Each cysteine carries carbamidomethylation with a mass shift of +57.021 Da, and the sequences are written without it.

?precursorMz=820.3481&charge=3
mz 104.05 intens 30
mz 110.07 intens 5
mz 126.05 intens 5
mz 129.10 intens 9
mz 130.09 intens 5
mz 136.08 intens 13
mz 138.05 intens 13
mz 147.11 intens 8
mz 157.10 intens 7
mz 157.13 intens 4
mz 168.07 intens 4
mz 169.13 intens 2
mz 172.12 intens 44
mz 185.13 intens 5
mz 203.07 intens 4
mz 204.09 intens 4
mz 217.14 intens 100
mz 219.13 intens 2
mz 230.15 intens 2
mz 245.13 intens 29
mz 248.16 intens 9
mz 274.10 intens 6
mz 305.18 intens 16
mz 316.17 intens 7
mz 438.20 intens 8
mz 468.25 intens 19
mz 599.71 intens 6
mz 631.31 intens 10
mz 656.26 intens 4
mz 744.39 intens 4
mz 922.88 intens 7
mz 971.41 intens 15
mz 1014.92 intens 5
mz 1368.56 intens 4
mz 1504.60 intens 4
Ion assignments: y1 +K = 147.11; y2 +T = 248.16; y3 +G = 305.18; y4 +Y = 468.25; y5 +Y = 631.31; y6 +L = 744.39; y16^2+ = 922.88; y17^2+ +P = 971.41; y18^2+ +S = 1014.92; b2 +ML = 245.13; b3 +A = 316.17; y1-H2O = 129.10; y1-NH3 = 130.09; y2-H2O = 230.15; a2 = 217.14; internal-LA-CO = 157.13; internal-LA = 185.13; internal-DS = 203.07; internal-ADS = 274.10; imm M = 104.05; imm H = 110.07; imm Y = 136.08
Match: MLADSPPQ(deam)DHSCCSGALYYGTK (75%)
Precursor neutral mass: 2458.022 Da

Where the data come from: The sample originates from Mus musculus. The study used heparin affinity proteomics to identify heparin-binding proteins in pancreas and plasma of normal mice and mice with caerulein-induced acute pancreatitis. This dataset covers the heparin-bound fraction of plasma from normal mice and mice with acute pancreatitis. Sample details: strain: CD1; material: plasma; extract: heparin-bound fraction; health: normal pancreas. Proteins were cut into peptides with trypsin. Acquisition instrument: Q Exactive.